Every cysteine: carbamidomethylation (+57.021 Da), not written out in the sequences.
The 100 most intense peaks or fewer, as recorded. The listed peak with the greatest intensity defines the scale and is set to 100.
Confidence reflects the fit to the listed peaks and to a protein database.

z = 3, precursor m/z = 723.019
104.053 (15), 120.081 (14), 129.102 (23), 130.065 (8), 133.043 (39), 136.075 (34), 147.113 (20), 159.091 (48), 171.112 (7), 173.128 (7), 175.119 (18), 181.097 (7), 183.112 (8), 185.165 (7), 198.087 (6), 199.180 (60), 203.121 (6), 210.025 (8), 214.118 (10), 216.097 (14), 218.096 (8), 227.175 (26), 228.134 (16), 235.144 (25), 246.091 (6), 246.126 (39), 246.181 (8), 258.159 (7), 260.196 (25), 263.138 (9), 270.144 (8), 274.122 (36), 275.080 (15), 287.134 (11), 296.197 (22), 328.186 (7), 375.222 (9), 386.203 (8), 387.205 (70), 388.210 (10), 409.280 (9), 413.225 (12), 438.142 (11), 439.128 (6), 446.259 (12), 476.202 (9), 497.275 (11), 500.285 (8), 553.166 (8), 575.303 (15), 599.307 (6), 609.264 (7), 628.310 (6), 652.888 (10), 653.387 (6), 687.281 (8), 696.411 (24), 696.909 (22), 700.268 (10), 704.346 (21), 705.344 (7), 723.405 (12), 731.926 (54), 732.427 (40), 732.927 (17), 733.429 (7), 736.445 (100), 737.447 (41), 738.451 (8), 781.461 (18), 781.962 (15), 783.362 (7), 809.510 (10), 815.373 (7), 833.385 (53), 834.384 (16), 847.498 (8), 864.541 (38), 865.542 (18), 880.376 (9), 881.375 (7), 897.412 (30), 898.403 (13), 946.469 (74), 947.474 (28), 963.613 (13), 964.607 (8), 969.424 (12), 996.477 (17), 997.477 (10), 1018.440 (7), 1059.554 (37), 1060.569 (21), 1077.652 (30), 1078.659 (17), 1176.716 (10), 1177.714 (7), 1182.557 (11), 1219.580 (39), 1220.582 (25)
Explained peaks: y1 +K at 147.11 | y2 +V at 246.18 | y3(2+) +V at 173.13 | y6 +CYD at 783.36 | y7 +N at 897.41 | y8 +V at 996.48 | y9 +W at 1182.56 | y1-H2O at 129.10 | y7-NH3 at 880.38 | b2-H2O at 183.11 | C(cam) immonium at 133.04 | Y immonium at 136.08 | W immonium at 159.09 | y7-NH3 iso1 at 881.38 | y8 iso1 at 997.48
Best match: ISQNLDAGSVWVNCYDVVK (90%)
Modifications: only the fixed ones
Bond coverage: 7 of 18
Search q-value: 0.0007

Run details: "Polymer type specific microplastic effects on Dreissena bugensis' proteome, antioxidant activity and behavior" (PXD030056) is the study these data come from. The biological source of the sample is Dreissena rostriformis bugensis. The sample: material: digestive gland. Protein cleavage by trypsin. Mass spectrometer: Q Exactive HF-X.